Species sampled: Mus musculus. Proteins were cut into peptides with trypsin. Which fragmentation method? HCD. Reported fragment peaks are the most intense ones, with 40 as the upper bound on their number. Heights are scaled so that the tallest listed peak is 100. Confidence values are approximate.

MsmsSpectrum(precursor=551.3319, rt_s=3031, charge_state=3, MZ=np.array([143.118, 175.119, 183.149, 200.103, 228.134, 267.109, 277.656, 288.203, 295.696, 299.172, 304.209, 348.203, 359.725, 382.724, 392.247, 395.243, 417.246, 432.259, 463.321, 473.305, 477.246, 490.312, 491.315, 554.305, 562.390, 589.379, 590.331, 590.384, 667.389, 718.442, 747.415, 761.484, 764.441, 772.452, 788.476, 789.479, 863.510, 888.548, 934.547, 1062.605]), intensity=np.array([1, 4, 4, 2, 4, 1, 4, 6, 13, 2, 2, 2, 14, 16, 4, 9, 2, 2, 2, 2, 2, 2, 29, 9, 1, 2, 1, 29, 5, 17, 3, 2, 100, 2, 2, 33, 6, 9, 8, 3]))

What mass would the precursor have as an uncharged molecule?
1650.974 Da, i.e. (m/z − 1.00728) × 3.

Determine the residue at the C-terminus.
Arginine, written R.

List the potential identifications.
(+304.21)-SVVQAVPLHELR (confidence 0.99)

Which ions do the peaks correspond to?
764.44 y6 | 789.48 b5 | 491.32 b2 | 590.38 b3 | 718.44 b4 | 382.72 y6²⁺ | 554.31 y4 | 888.55 b6 | 934.55 y8 | 863.51 y7 | 288.20 y2 | 667.39 y5 | 277.66 y4²⁺ | 392.25 b1 | 175.12 y1 | 228.13 int(VQ) | 1062.61 y9 | 747.42 y6-NH3 | 417.25 y3 | 477.25 int(PLHE) | 473.31 b2-H2O | 200.10 int(QA) | 463.32 a2 | 432.26 y7²⁺ | 299.17 int(VQA) | 761.48 a5 | 772.45 b5-NH3 | 348.20 int(PLH) | 562.39 a3 | 590.33 int(PLHEL) | 267.11 int(HE)

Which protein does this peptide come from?
26S proteasome non-ATPase regulatory subunit 5 (Psmd5, Q8BJY1), residues 27 to 38.